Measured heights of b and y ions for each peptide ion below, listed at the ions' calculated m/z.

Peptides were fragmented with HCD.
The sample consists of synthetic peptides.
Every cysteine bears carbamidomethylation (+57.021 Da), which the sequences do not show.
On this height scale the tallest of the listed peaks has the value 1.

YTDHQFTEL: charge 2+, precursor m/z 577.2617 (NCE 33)
#1 [132.102, 1.000] y1
#2 [261.145, 0.075] y2
#3 [265.118, 0.137] b2
#4 [323.135, 0.062] b5++
#5 [362.192, 0.050] y3
#6 [396.669, 0.025] b6++
#7 [447.193, 0.062] b7++
#8 [511.714, 0.038] b8++
#9 [517.204, 0.400] b4
#10 [645.263, 0.913] b5
#11 [792.331, 0.587] b6
#12 [889.405, 0.038] y7
#13 [893.379, 0.300] b7
#14 [990.453, 0.075] y8
#15 [1022.421, 0.262] b8

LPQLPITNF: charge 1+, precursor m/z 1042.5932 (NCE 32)
#1 [211.144, 0.260] b2
#2 [280.129, 0.040] y2
#3 [339.203, 1.000] b3
#4 [381.177, 0.190] y3
#5 [452.287, 0.430] b4
#6 [549.340, 0.170] b5
#7 [591.314, 0.730] y5
#8 [662.424, 0.090] b6
#9 [704.398, 0.140] y6
#10 [763.471, 0.020] b7
#11 [877.514, 0.020] b8
#12 [929.509, 0.060] y8

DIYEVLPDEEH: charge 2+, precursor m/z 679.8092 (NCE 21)
#1 [156.077, 0.040] y1
#2 [229.118, 0.180] b2
#3 [285.119, 0.010] y2
#4 [392.182, 0.270] b3
#5 [414.162, 0.010] y3
#6 [521.224, 0.390] b4
#7 [529.189, 0.020] y4
#8 [565.754, 0.380] y9++
#9 [620.293, 0.450] b5
#10 [626.242, 1.000] y5
#11 [733.377, 0.210] b6
#12 [739.326, 0.620] y6
#13 [838.394, 0.340] y7
#14 [967.437, 0.170] y8
#15 [1130.500, 0.140] y9

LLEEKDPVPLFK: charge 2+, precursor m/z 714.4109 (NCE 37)
#1 [147.113, 0.200] y1
#2 [227.175, 0.320] b2
#3 [294.181, 0.560] y2
#4 [356.218, 0.080] b3
#5 [407.265, 0.120] y3
#6 [413.221, 0.020] b7++
#7 [472.284, 0.020] y8++
#8 [485.261, 0.040] b4
#9 [504.318, 1.000] y4
#10 [601.327, 0.020] y10++
#11 [603.386, 0.030] y5
#12 [613.356, 0.030] b5
#13 [657.869, 0.010] y11++
#14 [700.439, 0.270] y6
#15 [728.383, 0.140] b6
#16 [815.466, 0.080] y7
#17 [825.435, 0.050] b7
#18 [924.504, 0.080] b8
#19 [943.561, 0.050] y8
#20 [1021.556, 0.010] b9
#21 [1072.604, 0.040] y9
#22 [1134.641, 0.010] b10
#23 [1201.646, 0.040] y10

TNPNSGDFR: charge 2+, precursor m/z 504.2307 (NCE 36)
#1 [175.119, 0.090] y1
#2 [216.098, 0.240] b2
#3 [322.187, 1.000] y2
#4 [396.685, 0.190] y7++
#5 [437.214, 0.020] y3
#6 [494.236, 0.090] y4
#7 [581.268, 0.320] y5
#8 [695.311, 0.450] y6
#9 [792.363, 0.980] y7

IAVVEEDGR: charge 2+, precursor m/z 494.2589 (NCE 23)
#1 [185.128, 0.850] b2
#2 [232.140, 0.090] y2
#3 [284.197, 0.510] b3
#4 [347.167, 0.050] y3
#5 [352.664, 0.040] y6++
#6 [383.265, 0.130] b4
#7 [402.198, 0.420] y7++
#8 [437.717, 0.040] y8++
#9 [476.210, 0.190] y4
#10 [512.308, 0.040] b5
#11 [605.253, 0.820] y5
#12 [641.350, 0.010] b6
#13 [704.321, 1.000] y6
#14 [756.377, 0.020] b7
#15 [803.389, 0.890] y7
#16 [874.427, 0.290] y8

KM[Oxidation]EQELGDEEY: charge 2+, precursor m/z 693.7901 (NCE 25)
#1 [182.081, 1.000] y1
#2 [276.138, 0.100] b2
#3 [311.124, 0.220] y2
#4 [440.166, 0.060] y3
#5 [474.211, 0.220] b8++
#6 [533.239, 0.210] b4
#7 [538.732, 0.340] b9++
#8 [603.253, 0.450] b10++
#9 [612.215, 0.120] y5
#10 [662.281, 0.490] b5
#11 [725.299, 0.160] y6
#12 [775.365, 0.960] b6
#13 [832.387, 0.250] b7
#14 [854.341, 0.070] y7
#15 [947.414, 0.620] b8
#16 [1076.456, 0.830] b9
#17 [1205.499, 0.590] b10

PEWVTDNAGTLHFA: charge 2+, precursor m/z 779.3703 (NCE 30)
#1 [227.103, 1.000] b2
#2 [237.123, 0.060] y2
#3 [374.182, 0.380] y3
#4 [413.182, 0.720] b3
#5 [487.266, 0.070] y4
#6 [512.250, 0.220] b4
#7 [588.314, 0.060] y5
#8 [613.298, 0.040] b5
#9 [645.336, 0.170] y6
#10 [661.312, 0.120] b12++
#11 [666.323, 0.040] y12++
#12 [716.373, 0.110] y7
#13 [728.325, 0.080] b6
#14 [830.416, 0.180] y8
#15 [913.405, 0.040] b8
#16 [945.442, 0.170] y9
#17 [1046.490, 0.650] y10
#18 [1145.559, 0.310] y11
#19 [1331.638, 0.250] y12
#20 [1460.680, 0.060] y13

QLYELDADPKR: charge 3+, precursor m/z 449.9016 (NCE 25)
#1 [175.119, 0.050] y1
#2 [200.637, 1.000] y3++
#3 [242.150, 0.060] b2
#4 [258.150, 0.030] y4++
#5 [293.669, 0.330] y5++
#6 [303.214, 0.040] y2
#7 [351.182, 0.200] y6++
#8 [400.267, 0.420] y3
#9 [405.213, 0.010] b3
#10 [407.725, 0.560] y7++
#11 [472.246, 0.430] y8++
#12 [515.294, 0.100] y4
#13 [553.777, 0.620] y9++
#14 [586.331, 0.140] y5
#15 [610.320, 0.060] y10++
#16 [701.358, 0.200] y6
#17 [814.442, 0.150] y7
#18 [943.484, 0.030] y8

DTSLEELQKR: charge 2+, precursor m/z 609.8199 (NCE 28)
#1 [175.119, 0.160] y1
#2 [217.082, 0.180] b2
#3 [303.214, 0.110] y2
#4 [304.114, 0.190] b3
#5 [337.203, 0.010] y5++
#6 [401.725, 0.090] y6++
#7 [417.198, 0.060] b4
#8 [431.272, 0.170] y3
#9 [458.267, 0.290] y7++
#10 [501.783, 0.850] y8++
#11 [544.357, 0.300] y4
#12 [546.241, 0.060] b5
#13 [552.306, 0.530] y9++
#14 [673.399, 0.560] y5
#15 [675.283, 0.060] b6
#16 [788.367, 0.040] b7
#17 [802.442, 1.000] y6
#18 [915.526, 0.340] y7
#19 [1002.558, 0.520] y8

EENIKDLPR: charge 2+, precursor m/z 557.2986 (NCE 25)
#1 [373.135, 0.333] b3
#2 [385.256, 1.000] y3
#3 [428.256, 0.667] y7++
#4 [492.777, 0.333] y8++
#5 [500.283, 0.667] y4
#6 [628.378, 1.000] y5
#7 [729.341, 0.333] b6

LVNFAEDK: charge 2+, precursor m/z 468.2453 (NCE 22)
#1 [213.160, 0.330] b2
#2 [262.140, 0.030] y2
#3 [327.203, 0.050] b3
#4 [362.169, 0.020] y6++
#5 [391.182, 0.020] y3
#6 [411.703, 0.020] y7++
#7 [462.219, 0.070] y4
#8 [474.271, 0.010] b4
#9 [609.288, 0.100] y5
#10 [723.331, 1.000] y6
#11 [822.399, 0.120] y7